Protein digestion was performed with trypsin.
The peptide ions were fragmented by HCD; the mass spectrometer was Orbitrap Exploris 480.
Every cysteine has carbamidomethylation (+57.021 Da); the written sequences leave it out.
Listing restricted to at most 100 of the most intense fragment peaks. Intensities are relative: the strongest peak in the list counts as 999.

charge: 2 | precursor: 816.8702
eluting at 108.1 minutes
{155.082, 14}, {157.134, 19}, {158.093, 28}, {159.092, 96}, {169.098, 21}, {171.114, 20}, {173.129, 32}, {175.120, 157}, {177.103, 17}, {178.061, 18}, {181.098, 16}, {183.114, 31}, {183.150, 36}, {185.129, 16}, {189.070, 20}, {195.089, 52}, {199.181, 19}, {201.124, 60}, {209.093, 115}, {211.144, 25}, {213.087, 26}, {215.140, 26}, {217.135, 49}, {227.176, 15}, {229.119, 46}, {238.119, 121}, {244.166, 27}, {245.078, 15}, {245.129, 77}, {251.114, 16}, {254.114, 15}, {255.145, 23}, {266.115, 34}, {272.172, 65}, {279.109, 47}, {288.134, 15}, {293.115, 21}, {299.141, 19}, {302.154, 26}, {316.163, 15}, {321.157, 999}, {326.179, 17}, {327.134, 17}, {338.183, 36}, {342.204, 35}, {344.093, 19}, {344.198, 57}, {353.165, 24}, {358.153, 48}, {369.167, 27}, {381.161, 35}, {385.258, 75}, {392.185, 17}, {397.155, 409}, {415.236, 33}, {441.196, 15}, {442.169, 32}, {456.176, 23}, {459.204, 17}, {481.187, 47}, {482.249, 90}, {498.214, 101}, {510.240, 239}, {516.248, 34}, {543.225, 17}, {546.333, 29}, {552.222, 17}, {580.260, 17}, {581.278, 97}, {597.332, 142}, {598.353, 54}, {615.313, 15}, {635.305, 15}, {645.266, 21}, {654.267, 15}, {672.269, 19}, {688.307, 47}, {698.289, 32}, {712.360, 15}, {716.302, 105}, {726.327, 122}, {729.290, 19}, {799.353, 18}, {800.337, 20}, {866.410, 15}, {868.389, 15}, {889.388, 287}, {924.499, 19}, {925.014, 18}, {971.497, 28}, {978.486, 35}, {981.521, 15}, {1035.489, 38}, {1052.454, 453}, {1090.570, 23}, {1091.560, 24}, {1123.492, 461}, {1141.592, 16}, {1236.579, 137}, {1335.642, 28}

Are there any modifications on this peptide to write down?
Yes, the following: cyclisation to pyroglutamate on the N-terminus.

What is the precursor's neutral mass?
The m/z less the proton mass (1.00728), all multiplied by 2, is 1631.726 Da.

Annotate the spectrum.
- 175.120: y1 +R
- 338.183: y2 +Y
- 498.214: y3 +C
- 726.327: y5 +EV
- 889.388: y6 +Y
- 1052.454: y7 +Y
- 1123.492: y8 +A
- 1236.579: y9 +L
- 209.093: b2 +[Gln->pyro-Glu]-QP
- 266.115: b3 +G
- 397.155: b4 +M
- 510.240: b5 +L
- 581.278: b6 +A
- 158.093: y1-NH3
- 321.157: y2-NH3
- 481.187: y3-NH3
- 580.260: y4-NH3
- 181.098: a2
- 238.119: a3
- 155.082: internal PG
- 157.134: internal LA-CO
- 185.129: internal LA
- 189.070: internal GM
- 201.124: internal EV-CO
- 229.119: internal EV
- 293.115: internal YE
- 299.141: internal YY-CO
- 302.154: internal GML
- 327.134: internal YY
- 392.185: internal YEV
- 456.176: internal YYE

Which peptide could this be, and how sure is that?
{"[Gln->pyro-Glu]-QPGMLAYYEVCYR": "90%"}

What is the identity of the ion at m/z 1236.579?
Ion y9 is the peak at m/z 1236.579: the last 9 residues (LAYYEVCYR), charge 1+.

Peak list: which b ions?
b2, b3, b4, b5 and b6.

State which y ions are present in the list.
y1, y2, y3, y5, y6, y7, y8 and y9.